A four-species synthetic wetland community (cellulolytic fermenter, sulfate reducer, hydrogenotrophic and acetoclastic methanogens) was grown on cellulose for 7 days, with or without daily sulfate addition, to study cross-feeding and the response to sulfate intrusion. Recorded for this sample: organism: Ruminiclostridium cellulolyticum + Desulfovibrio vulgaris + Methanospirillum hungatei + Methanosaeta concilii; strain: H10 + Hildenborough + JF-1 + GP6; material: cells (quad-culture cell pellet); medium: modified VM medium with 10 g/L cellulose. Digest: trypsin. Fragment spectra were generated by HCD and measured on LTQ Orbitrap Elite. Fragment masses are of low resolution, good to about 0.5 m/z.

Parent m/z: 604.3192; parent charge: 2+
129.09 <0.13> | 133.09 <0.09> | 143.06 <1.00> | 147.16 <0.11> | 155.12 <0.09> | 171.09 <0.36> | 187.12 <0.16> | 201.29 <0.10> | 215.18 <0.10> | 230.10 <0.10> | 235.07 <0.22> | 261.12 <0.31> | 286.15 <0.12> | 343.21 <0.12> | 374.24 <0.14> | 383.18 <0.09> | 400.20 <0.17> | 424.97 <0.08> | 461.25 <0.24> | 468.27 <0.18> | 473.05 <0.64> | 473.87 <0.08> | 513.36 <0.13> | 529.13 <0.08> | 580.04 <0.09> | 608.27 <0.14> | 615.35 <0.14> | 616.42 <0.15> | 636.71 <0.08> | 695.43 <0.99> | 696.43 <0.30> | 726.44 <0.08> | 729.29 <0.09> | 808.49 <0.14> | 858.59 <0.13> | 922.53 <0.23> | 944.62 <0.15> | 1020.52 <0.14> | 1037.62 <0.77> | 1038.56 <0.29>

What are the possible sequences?
AVDNISFSINK
Confidence: high
Not ruled out: none

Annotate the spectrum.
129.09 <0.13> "y1-H2O+" | 133.09 <0.09> "unknown" | 143.06 <1.00> "a2+" | 147.16 <0.11> "y1+" | 155.12 <0.09> "unknown" | 171.09 <0.36> "b2+" | 187.12 <0.16> "unknown" | 201.29 <0.10> "unknown" | 215.18 <0.10> "unknown" | 230.10 <0.10> "unknown" | 235.07 <0.22> "unknown" | 261.12 <0.31> "y2+" | 286.15 <0.12> "b3+" | 343.21 <0.12> "unknown" | 374.24 <0.14> "y3+" | 383.18 <0.09> "b4-NH3+" | 400.20 <0.17> "b4+" | 424.97 <0.08> "unknown" | 461.25 <0.24> "y4+" | 468.27 <0.18> "unknown" | 473.05 <0.64> "unknown" | 473.87 <0.08> "unknown" | 513.36 <0.13> "b5+" | 529.13 <0.08> "unknown" | 580.04 <0.09> "unknown" | 608.27 <0.14> "y5+" | 615.35 <0.14> "unknown" | 616.42 <0.15> "unknown" | 636.71 <0.08> "unknown" | 695.43 <0.99> "y6+" | 696.43 <0.30> "y6+ iso1" | 726.44 <0.08> "unknown" | 729.29 <0.09> "b7-H2O+" | 808.49 <0.14> "y7+" | 858.59 <0.13> "unknown" | 922.53 <0.23> "y8+" | 944.62 <0.15> "unknown" | 1020.52 <0.14> "y9-NH3+" | 1037.62 <0.77> "y9+" | 1038.56 <0.29> "y9+ iso1"

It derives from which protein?
ABC transporter related (Ccel_2522, B8I685, Ruminiclostridium cellulolyticum), residues 39 to 49.

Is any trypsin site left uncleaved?
No, none.